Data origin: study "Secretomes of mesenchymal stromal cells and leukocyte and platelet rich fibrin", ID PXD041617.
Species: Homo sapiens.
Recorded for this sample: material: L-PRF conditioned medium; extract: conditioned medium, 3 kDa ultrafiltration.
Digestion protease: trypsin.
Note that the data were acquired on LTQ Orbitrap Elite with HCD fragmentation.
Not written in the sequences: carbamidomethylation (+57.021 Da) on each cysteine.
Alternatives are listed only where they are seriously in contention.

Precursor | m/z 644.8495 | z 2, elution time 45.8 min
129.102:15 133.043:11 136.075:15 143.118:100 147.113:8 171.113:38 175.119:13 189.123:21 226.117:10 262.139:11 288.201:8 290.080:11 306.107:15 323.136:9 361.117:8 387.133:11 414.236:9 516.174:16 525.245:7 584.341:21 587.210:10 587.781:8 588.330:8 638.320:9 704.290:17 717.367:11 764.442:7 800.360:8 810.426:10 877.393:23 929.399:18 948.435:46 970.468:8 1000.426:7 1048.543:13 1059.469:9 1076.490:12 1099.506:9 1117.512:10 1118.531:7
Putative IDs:
1. SSNHVLIYLDK	0.65
Annotation: y1-H2O 129.10 | immonium Y 136.08 | y1 147.11 | y2 262.14 | b5 525.25 | b6 638.32 | y6 764.44